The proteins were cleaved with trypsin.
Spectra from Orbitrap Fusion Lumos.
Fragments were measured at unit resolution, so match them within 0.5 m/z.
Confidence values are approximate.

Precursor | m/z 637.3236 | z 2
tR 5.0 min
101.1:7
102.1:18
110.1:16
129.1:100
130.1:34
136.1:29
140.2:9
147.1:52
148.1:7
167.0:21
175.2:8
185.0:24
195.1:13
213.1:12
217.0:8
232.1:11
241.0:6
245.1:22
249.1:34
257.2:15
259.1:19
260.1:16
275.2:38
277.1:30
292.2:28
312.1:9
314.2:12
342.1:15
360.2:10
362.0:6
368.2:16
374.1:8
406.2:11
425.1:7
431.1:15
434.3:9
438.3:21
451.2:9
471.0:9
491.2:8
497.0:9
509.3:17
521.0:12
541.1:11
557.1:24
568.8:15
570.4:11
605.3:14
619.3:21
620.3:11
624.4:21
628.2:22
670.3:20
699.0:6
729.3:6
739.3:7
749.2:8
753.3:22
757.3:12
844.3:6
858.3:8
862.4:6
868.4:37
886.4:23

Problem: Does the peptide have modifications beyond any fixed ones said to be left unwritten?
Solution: No modifications to list.

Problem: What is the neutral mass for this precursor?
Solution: M = (m/z − 1.00728) × 2 = 1272.633 Da.

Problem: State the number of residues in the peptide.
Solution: Its length is 10 residues.

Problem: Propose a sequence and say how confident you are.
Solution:
1) EFEDVHELKK, probability 99%

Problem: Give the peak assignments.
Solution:
- 147.1: y1
- 275.2: y2
- 753.3: y6
- 868.4: y7
- 277.1: b2
- 406.2: b3
- 521.0: b4
- 757.3: b6
- 886.4: b7
- 129.1: y1-H2O
- 257.2: y2-H2O
- 259.1: b2-H2O
- 739.3: b6-H2O
- 249.1: a2
- 729.3: a6
- 858.3: a7
- 628.2: precursor-H2O 2+
- 110.1: imm(H)

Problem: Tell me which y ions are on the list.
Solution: y1, y2, y6 and y7.